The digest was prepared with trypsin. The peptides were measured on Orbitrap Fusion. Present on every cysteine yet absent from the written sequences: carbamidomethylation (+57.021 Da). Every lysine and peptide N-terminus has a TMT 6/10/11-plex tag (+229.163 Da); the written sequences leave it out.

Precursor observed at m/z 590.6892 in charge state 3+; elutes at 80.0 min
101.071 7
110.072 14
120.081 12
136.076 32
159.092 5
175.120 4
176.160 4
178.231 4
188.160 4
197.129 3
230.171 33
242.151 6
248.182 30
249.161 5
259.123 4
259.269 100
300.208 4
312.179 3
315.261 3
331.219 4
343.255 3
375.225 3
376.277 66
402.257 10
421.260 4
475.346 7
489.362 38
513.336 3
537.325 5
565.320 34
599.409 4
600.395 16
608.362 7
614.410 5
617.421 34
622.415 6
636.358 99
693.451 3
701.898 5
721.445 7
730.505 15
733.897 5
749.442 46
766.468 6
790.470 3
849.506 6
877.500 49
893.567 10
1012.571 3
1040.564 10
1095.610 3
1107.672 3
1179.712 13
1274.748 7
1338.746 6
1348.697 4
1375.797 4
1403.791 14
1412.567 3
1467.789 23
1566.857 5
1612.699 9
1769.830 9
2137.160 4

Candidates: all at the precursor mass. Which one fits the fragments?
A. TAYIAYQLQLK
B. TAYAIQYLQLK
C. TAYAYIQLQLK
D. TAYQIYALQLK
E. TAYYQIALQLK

Option B. Match counts for b and y ions: 9 for A, 12 for B, 9 for C, 8 for D and 8 for E.

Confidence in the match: very high
Fragment matches: 101.071 (imm. Q) | 136.076 (imm. Y) | 230.171 (tag ion) | 242.151 (internal IQ) | 331.219 (b1) | 376.277 (y1) | 402.257 (b2) | 489.362 (y2) | 537.325 (a3) | 565.320 (b3) | 599.409 (y3-H2O) | 600.395 (y3-NH3) | 608.362 (a4) | 617.421 (y3) | 636.358 (b4) | 721.445 (a5) | 730.505 (y4) | 749.442 (b5) | 849.506 (a6) | 877.500 (b6) | 893.567 (y5) | 1012.571 (a7) | 1040.564 (b7)